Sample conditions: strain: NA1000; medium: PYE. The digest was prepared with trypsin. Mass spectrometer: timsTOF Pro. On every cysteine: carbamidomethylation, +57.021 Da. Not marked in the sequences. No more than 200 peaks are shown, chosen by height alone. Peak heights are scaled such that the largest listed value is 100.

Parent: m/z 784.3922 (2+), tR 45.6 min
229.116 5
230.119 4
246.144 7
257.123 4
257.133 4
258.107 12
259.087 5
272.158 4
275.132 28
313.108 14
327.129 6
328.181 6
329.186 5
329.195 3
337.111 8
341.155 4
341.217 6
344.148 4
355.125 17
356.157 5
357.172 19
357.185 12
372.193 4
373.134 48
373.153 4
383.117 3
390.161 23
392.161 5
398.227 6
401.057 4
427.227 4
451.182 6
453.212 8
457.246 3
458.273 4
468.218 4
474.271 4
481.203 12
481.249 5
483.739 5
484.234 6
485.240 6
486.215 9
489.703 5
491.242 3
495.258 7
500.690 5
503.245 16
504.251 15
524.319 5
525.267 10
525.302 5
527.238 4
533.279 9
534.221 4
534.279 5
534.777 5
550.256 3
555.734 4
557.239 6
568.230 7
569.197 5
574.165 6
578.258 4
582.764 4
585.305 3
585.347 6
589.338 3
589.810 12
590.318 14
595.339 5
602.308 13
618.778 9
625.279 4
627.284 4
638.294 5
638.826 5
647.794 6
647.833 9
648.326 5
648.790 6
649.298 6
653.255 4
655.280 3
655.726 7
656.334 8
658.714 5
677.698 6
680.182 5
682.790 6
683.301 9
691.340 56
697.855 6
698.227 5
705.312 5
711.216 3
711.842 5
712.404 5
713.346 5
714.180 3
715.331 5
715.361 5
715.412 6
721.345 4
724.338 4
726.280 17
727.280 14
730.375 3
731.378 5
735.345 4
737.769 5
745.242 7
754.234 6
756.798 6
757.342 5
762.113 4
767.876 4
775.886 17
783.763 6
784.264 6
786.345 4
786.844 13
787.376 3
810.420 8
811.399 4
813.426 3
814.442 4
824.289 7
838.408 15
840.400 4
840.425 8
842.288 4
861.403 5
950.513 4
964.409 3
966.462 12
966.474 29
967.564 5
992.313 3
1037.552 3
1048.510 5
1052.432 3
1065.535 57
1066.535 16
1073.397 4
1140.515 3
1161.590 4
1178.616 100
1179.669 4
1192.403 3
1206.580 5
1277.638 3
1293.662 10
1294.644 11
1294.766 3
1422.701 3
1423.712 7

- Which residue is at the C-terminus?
  Q = glutamine.

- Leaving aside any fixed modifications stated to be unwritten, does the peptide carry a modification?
  Modifications to report: none.

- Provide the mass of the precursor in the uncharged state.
  The calculation (m/z − 1.00728) × 2 returns 1566.770 Da.

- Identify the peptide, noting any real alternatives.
  DLDHPIFQVIDQQ
Chance of being right: 0.99

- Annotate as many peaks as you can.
  b10 at 1178.616; b9 at 1065.535; b6 at 691.340; y3-17 at 373.134; b8 at 966.474; y2 at 275.132; y3 at 390.161; precursor-17(2+) at 775.886; y4 at 503.245; b9 13C at 1066.535; b7 at 838.408; y5 at 602.308; b4 at 481.203; y2-17 at 258.107; b10(2+) at 589.810; b11 at 1293.662; b9(2+) at 533.279; y4-17 at 486.215; a4 at 453.212; y4-18 at 485.240; internal QVI at 341.217; b8(2+) at 483.739; y6-17 at 713.346; b9-17 at 1048.510; b2 at 229.116; b11-17(2+) at 638.826; y2-18 at 257.123; b5 at 578.258; b3 at 344.148; b10-17 at 1161.590; y6 at 730.375